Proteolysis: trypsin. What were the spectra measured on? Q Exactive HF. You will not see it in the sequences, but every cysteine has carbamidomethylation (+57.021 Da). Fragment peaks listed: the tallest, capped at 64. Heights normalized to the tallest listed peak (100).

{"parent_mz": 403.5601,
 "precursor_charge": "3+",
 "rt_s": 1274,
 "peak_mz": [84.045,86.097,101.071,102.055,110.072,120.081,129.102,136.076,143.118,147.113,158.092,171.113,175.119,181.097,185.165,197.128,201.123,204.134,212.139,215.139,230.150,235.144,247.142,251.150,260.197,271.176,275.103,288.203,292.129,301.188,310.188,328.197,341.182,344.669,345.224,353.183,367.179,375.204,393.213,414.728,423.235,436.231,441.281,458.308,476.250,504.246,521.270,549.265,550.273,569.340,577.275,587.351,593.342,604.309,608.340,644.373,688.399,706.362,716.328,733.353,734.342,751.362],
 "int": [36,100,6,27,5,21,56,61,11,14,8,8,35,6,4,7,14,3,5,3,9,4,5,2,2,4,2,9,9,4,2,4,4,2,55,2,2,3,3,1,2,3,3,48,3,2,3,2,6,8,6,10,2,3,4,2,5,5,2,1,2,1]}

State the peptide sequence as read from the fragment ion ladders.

The precursor at m/z 403.5601 with charge 3+ has a neutral mass of 1207.658 Da.

From the C-terminus, the y series, with water plus one proton (19.018) as its origin:
y1 175.119: +156.101 = R
y2 288.203: +113.084 = L/I
y3 345.224: +57.021 = G
y4 458.308: +113.084 = L/I
y5 587.351: +129.043 = E
y6 688.399: +101.048 = T
End of the y ladder to MH+: 520.27 = a gap (residues unknown)

b ions in order from the N-terminus, measured from a proton (1.007):
b2 230.150: +229.143 = possibly K + T (order not shown)
b3 393.213: +163.063 = Y
b4 521.270: +128.057 = Q
b6 751.362: +230.092 = possibly E + T, or M + V (order not shown)

From these steps alone: <229.143>YQTELGLR. Mass does not tell L from I, so L stands for either.

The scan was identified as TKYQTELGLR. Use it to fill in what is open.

229.143: TK, 229.143 by calculation
Whole peptide: calculated 1207.656 Da, measured 1207.658.

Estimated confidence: secure
Labelled peaks:
| m/z | ion |
|---|---|
| 84.045 | immonium E-H2O |
| 86.097 | immonium L/I |
| 101.071 | immonium Q |
| 102.055 | immonium E |
| 136.076 | immonium Y |
| 143.118 | int(LG-CO) |
| 158.092 | y1-NH3 |
| 171.113 | int(LG) |
| 175.119 | y1 |
| 212.139 | b2-H2O |
| 230.150 | b2 |
| 271.176 | y2-NH3 |
| 288.203 | y2 |
| 292.129 | int(YQ) |
| 328.197 | y3-NH3 |
| 345.224 | y3 |
| 367.179 | b6-H2O++ |
| 375.204 | b3-H2O |
| 393.213 | b3 |
| 441.281 | y4-NH3 |
| 458.308 | y4 |
| 504.246 | b4-NH3 |
| 521.270 | b4 |
| 569.340 | y5-H2O |
| 587.351 | y5 |
| 604.309 | b5-H2O |
| 688.399 | y6 |
| 733.353 | b6-H2O |
| 734.342 | b6-NH3 |
| 751.362 | b6 |